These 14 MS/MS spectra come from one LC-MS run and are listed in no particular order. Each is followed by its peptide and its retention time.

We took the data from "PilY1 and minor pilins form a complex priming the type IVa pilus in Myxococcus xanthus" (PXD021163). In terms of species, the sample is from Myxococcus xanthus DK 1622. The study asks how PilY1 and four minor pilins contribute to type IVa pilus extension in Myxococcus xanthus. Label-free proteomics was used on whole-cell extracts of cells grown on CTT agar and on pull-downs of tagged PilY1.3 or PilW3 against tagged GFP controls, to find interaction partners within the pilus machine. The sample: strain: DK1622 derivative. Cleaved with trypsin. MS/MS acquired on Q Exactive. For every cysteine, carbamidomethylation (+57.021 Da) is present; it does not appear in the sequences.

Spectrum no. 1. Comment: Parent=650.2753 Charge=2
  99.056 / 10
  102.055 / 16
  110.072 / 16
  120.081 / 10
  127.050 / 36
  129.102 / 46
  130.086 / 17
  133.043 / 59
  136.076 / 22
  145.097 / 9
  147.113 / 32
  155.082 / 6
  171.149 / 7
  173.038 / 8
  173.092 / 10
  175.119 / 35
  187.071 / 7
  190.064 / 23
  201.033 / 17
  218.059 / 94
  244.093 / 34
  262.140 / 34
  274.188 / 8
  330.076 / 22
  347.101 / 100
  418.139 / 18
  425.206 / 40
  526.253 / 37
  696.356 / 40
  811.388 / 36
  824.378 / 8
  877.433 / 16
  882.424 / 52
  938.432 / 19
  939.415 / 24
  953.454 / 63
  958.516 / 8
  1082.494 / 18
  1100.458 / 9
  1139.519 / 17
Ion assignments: y1 (147.113), y2 (262.140), y3 (425.206), y4 (526.253), y6 (696.356), y7 (811.388), y8 (882.424), y9 (953.454), y10 (1082.494), y11 (1139.519), b2 (218.059), b3 (347.101), b4 (418.139), y1-H2O (129.102), y1-NH3 (130.086), a1 (133.043), a2 (190.064), GE internal (187.071), ADG internal (244.093), immonium E (102.055), immonium Y (136.076)
Best match: CGEAADGLTYDK
Chance of being right: 90%
RT (min): 24.1

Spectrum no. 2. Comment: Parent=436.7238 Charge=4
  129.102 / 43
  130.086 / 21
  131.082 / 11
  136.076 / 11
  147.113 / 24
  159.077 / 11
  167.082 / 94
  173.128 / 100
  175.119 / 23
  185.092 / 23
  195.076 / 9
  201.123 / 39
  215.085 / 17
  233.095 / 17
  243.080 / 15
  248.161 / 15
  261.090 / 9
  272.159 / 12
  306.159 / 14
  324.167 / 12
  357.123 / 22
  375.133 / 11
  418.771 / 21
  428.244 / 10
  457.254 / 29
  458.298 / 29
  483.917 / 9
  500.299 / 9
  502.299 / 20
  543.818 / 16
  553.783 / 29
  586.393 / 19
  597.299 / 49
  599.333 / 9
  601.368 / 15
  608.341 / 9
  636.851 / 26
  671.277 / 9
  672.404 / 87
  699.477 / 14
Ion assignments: y1 (147.113), y2 (248.161), y4 (458.298), y5 (586.393), y6 (699.477), y7^2 (418.771), y8^2 (500.299), y9^2 (543.818), y10^2 (608.341), y11^2 (636.851), y12^3 (457.254), b2 (261.090), b3 (375.133), y1-H2O (129.102), y1-NH3 (130.086), y10-H2O^2 (599.333), b2-H2O (243.080), b3-H2O (357.123), a2 (233.095), PGESYH internal (671.277), immonium Y (136.076)
Best match: EMNPGESYHIKPLTK
Chance of being right: 99%
RT (min): 34.9

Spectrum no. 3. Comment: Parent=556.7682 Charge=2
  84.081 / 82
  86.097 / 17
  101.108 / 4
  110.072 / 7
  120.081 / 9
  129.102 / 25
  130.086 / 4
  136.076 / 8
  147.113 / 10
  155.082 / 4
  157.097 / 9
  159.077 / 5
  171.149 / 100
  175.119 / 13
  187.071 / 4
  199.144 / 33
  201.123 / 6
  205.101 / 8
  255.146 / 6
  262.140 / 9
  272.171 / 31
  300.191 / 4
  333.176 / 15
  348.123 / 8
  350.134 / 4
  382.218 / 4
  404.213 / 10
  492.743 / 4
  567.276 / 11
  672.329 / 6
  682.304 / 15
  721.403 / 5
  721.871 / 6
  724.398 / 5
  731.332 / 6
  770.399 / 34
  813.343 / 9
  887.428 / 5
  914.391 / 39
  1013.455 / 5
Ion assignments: y1 (147.113), y2 (262.140), y3 (333.176), y4 (404.213), y5 (567.276), y6 (682.304), y7 (813.343), y8 (914.391), y9 (1013.455), b2 (199.144), b3 (300.191), y1-H2O (129.102), y1-NH3 (130.086), a2 (171.149), AD-CO internal (159.077), AD internal (187.071), VT internal (201.123), TMD internal (348.123), DYA internal (350.134), immonium K-NH3 (84.081), immonium K (101.108), immonium Y (136.076)
Best match: VVTMDYAADK
Chance of being right: 99%
RT (min): 29.0

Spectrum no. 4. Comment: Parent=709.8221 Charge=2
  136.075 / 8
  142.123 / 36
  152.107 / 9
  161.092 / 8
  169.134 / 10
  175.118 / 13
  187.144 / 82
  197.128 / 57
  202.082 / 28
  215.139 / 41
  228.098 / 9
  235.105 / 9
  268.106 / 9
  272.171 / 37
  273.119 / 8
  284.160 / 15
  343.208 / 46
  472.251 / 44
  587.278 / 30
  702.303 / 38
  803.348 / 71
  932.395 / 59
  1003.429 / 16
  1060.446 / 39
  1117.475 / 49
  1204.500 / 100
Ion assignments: y1 (175.118), y2 (272.171), y3 (343.208), y4 (472.251), y5 (587.278), y6 (702.303), y7 (803.348), y8 (932.395), y9 (1003.429), y10 (1060.446), y11 (1117.475), y12 (1204.500), b2 (215.139), b2-H2O (197.128), b3-H2O (284.160), a2 (187.144), SGG internal (202.082), SGGA internal (273.119)
Best match: LTSGGAETDDEAPR
Chance of being right: 99%
RT (min): 13.6

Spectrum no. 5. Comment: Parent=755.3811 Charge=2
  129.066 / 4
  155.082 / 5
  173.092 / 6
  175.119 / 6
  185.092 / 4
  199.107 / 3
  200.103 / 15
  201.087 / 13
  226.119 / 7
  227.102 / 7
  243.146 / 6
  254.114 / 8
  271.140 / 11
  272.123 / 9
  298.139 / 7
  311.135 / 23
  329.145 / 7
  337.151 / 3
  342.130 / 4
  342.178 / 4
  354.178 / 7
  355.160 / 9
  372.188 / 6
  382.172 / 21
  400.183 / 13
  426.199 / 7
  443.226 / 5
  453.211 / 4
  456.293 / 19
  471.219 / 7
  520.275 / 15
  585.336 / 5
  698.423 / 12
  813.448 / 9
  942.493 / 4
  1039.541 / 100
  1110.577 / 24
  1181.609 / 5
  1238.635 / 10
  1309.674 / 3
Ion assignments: y1 (175.119), y4 (456.293), y5 (585.336), y6 (698.423), y7 (813.448), y8 (942.493), y9 (1039.541), y9^2 (520.275), y10 (1110.577), y11 (1181.609), y12 (1238.635), y13 (1309.674), b2 (201.087), b3 (272.123), b4 (329.145), b5 (400.183), b6 (471.219), b3-H2O (254.114), b4-H2O (311.135), b5-H2O (382.172), b6-H2O (453.211), a2 (173.092), a5 (372.188), a6 (443.226), AG internal (129.066), PE-CO internal (199.107), AAG internal (200.103), PE internal (227.102), AAGA internal (271.140), APE internal (298.139), PED internal (342.130)
Best match: EAAGAAPEDLEPLAR
Chance of being right: 99%
RT (min): 49.0

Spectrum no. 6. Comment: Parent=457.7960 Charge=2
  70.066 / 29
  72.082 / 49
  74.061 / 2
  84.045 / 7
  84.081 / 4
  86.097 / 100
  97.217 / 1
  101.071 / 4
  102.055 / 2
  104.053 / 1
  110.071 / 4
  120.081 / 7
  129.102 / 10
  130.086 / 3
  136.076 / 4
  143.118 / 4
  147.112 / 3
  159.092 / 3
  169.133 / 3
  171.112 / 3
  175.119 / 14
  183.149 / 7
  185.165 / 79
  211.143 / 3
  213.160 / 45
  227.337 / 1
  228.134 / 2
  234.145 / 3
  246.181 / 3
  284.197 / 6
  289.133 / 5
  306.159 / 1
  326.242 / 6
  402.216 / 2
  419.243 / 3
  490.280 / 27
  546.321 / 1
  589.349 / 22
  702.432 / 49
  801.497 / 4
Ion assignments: y1 (175.119), y2 (306.159), y3 (419.243), y4 (490.280), y5 (589.349), y6 (702.432), y7 (801.497), b2 (213.160), b3 (326.242), y2-NH3 (289.133), y3-NH3 (402.216), a2 (185.165), VA-CO internal (143.118), VA internal (171.112), LVA internal (284.197), immonium V (72.082), immonium L/I (86.097), immonium M (104.053)
Best match: LVLVAIMR
Chance of being right: 99%
RT (min): 73.6

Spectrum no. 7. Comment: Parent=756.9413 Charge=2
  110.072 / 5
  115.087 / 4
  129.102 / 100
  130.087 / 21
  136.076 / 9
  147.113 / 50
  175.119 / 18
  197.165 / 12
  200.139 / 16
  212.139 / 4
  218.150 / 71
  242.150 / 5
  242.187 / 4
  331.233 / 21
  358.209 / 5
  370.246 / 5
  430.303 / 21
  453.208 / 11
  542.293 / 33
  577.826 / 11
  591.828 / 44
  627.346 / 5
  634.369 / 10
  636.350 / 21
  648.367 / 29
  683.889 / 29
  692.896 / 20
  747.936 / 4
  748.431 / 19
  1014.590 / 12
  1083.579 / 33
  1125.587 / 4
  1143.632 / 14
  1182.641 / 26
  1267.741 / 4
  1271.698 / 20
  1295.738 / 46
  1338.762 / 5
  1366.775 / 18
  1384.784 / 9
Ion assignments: y1 (147.113), y2 (218.150), y3 (331.233), y4 (430.303), y9 (1014.590), y10 (1143.632), y11 (1271.698), y11^2 (636.350), y12 (1384.784), y12^2 (692.896), b2 (242.187), b3 (370.246), b9 (1083.579), b9^2 (542.293), b10 (1182.641), b10^2 (591.828), b11 (1295.738), b11^2 (648.367), b12 (1366.775), b12^2 (683.889), y1-H2O (129.102), y1-NH3 (130.087), y2-H2O (200.139), y11-H2O^2 (627.346), a11 (1267.741), p-H2O^2 (747.936), p-NH3^2 (748.431), IQ internal (242.150)
Best match: KIQEAIREDVIAK
Chance of being right: 99%
RT (min): 30.3

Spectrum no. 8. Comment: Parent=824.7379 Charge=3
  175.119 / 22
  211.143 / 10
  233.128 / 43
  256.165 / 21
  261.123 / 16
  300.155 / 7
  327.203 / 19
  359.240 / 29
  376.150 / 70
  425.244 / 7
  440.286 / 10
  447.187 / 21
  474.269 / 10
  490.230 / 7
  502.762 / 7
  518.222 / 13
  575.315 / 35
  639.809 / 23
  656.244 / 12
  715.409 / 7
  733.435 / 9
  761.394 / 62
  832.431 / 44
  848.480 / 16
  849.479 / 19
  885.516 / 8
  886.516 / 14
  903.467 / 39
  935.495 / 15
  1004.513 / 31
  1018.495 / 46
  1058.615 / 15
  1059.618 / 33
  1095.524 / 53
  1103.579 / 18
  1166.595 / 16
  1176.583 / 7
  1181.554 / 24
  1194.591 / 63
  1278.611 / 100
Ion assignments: y1 (175.119), y3 (359.240), y4 (474.269), y5 (575.315), y6 (761.394), y7 (832.431), y8 (903.467), y9 (1018.495), y10 (1181.554), y11 (1278.611), y11^2 (639.809), b3 (256.165), b4 (327.203), b5 (440.286), b8 (733.435), b10 (935.495), b11 (1095.524), b12 (1194.591), b12-H2O (1176.583), a12 (1166.595), PY-CO internal (233.128), PY internal (261.123), DAL internal (300.155), PYD internal (376.150), PYDA internal (447.187), PYDAA internal (518.222)
Best match: AALALVGHSDCVPYDAAWTDALR
Chance of being right: 99%
RT (min): 83.1

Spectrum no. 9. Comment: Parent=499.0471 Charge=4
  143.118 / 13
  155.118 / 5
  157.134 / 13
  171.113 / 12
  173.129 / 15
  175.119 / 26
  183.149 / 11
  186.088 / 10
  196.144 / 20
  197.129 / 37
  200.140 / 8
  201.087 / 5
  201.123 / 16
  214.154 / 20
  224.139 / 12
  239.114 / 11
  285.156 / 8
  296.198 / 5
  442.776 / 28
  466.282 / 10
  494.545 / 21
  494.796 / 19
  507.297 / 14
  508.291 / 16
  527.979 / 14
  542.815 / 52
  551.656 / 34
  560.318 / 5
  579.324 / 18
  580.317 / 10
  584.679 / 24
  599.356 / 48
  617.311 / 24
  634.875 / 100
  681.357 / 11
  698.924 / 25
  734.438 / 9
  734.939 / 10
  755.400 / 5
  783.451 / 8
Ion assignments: y1 (175.119), y8^2 (442.776), y9^2 (507.297), y10^2 (542.815), y11^2 (599.356), y12^2 (634.875), y13^2 (698.924), y13^3 (466.282), y14^2 (734.438), y15^3 (527.979), y16^3 (551.656), y17^3 (584.679), b2-H2O (224.139), b5-H2O (508.291), b6-H2O (579.324), a2 (214.154), p-H2O^4 (494.545), p-NH3^4 (494.796), VA-CO internal (143.118), VA internal (171.113), AN internal (186.088), AK internal (200.140), AE internal (201.087), VAN internal (285.156), y14^2 isotope (734.939)
Best match: QIVANAKALAEALQRAGLR
Chance of being right: 99%
RT (min): 82.2

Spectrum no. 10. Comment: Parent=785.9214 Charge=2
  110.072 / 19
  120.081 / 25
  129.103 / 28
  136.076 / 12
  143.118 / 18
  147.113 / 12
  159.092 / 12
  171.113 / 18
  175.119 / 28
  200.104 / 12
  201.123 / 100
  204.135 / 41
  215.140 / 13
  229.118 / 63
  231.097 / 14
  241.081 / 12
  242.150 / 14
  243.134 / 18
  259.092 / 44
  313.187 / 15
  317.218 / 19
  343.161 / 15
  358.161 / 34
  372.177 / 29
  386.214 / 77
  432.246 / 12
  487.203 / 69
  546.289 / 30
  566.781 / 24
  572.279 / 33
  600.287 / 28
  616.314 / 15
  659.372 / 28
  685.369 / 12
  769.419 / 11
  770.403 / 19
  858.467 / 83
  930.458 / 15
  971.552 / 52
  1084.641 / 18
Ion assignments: y1 (147.113), y2 (204.135), y3 (317.218), y4 (432.246), y5 (546.289), y6 (659.372), y8 (858.467), y9 (971.552), y10 (1084.641), b2 (229.118), b3 (358.161), b4 (487.203), b5 (600.287), y1-H2O (129.103), y7-H2O (769.419), y7-NH3 (770.403), a2 (201.123), IG-CO internal (143.118), IG internal (171.113), AQ internal (200.104), IE-CO internal (215.140), EE-CO internal (231.097), EE-H2O internal (241.081), QI internal (242.150), IE internal (243.134), EE internal (259.092), LAQ internal (313.187), IND internal (343.161), IEE internal (372.177)
Best match: DIEELLAQINDIGK
Chance of being right: 99%
RT (min): 112.2

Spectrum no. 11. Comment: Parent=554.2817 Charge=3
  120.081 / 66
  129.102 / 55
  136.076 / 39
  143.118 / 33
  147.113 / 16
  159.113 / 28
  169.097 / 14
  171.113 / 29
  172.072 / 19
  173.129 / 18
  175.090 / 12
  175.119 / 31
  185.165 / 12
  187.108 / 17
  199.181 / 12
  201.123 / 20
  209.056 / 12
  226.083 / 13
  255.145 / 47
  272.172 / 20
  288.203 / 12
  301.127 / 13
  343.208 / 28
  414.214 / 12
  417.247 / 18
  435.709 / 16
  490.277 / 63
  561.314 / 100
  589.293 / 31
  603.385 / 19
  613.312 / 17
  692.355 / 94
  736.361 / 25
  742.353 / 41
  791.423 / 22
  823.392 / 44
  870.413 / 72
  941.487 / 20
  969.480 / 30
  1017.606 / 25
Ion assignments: y1 (175.119), y2 (272.172), y3 (343.208), y4 (490.277), y5 (561.314), y6 (692.355), y7 (791.423), b5 (613.312), b6 (742.353), b7 (870.413), b7^2 (435.709), b8 (969.480), y2-NH3 (255.145), a8 (941.487), AP internal (169.097), immonium F (120.081)
Best match: MDRPIEQVMAFAPR
Chance of being right: 99%
Probable co-eluting peptide: GLLSFGDEIR, 2+, precursor 553.80. Ions: b2 (171.113), y2 (288.203), y3 (417.247), y5 (589.293), y6 (736.361), y7 (823.392)
RT (min): 69.4

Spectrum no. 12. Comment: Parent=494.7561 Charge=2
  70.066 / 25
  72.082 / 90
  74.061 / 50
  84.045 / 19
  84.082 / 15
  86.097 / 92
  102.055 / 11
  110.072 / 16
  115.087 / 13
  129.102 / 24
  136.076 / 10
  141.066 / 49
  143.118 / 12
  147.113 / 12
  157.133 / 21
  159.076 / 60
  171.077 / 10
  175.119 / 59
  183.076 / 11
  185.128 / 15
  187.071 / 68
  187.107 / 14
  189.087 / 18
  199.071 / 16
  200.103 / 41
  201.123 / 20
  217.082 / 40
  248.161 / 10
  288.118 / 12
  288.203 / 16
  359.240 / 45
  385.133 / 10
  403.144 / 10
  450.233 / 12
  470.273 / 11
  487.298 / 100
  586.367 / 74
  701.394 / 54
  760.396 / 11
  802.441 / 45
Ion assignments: y1 (175.119), y2 (288.203), y3 (359.240), y4 (487.298), y5 (586.367), y6 (701.394), y7 (802.441), b2 (187.071), b3 (288.118), b4 (403.144), y4-NH3 (470.273), y8-H2O^2 (450.233), b4-H2O (385.133), a2 (159.076), AL-CO internal (157.133), AL internal (185.128), DT-CO internal (189.087), DT-H2O internal (199.071), QA internal (200.103), DT internal (217.082), immonium V (72.082), immonium T (74.061), immonium Q-NH3 (84.045), immonium L/I (86.097)
Best match: ADTDVQALR
Chance of being right: 99%
RT (min): 21.7

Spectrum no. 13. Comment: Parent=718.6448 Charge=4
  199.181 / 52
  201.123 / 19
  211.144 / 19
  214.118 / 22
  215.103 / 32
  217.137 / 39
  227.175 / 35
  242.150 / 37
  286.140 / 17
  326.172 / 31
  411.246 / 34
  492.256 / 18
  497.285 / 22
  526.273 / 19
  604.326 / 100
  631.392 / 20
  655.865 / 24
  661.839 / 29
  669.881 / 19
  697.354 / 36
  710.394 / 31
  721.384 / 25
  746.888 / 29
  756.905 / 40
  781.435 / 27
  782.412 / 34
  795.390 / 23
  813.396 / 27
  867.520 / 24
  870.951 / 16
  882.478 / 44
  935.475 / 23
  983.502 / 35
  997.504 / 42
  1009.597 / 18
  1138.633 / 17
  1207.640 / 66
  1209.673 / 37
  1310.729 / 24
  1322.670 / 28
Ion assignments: y3 (411.246), y4 (526.273), y6 (710.394), y7 (781.435), y8 (882.478), y9 (997.504), y11 (1207.640), y11^2 (604.326), y12 (1322.670), y12^2 (661.839), y13^2 (697.354), y14^2 (746.888), y15^2 (782.412), b2 (227.175), b11 (1138.633), b12 (1209.673), a2 (199.181), LS internal (201.123), LP internal (211.144), AVA internal (242.150), VAD internal (286.140), DPL internal (326.172)
Best match: ILPLSLEGDTVAVAVADPLDTAALDHVR
Chance of being right: 99%
RT (min): 108.0

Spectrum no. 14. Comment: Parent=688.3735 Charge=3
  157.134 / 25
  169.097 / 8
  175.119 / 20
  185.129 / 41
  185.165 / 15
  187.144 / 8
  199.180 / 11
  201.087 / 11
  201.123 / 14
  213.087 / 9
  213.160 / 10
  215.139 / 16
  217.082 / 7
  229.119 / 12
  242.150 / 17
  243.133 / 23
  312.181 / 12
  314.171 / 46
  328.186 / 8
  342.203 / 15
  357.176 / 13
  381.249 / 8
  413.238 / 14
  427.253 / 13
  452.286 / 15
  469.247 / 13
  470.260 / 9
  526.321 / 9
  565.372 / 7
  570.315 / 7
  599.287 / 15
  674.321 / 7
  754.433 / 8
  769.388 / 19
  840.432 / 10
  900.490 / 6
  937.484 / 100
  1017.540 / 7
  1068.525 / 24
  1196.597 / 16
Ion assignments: y1 (175.119), y2 (312.181), y5 (599.287), y7 (769.388), y8 (840.432), y9 (937.484), y9^2 (469.247), y10 (1068.525), y11 (1196.597), b2 (185.129), b3 (314.171), b4 (427.253), b5 (526.321), b7 (754.433), a2 (157.134), PA internal (169.097), LV-CO internal (185.165), AE internal (201.087), LS internal (201.123), LV internal (213.160), EL-CO internal (215.139), LD internal (229.119), IQ internal (242.150), EL internal (243.133), VLD internal (328.186), ELV internal (342.203), DIQ internal (357.176), AELV internal (413.238), LDIQ internal (470.260)
Best match: IAELVLDIQMPAGLSAEHR
Chance of being right: 99%
RT (min): 90.3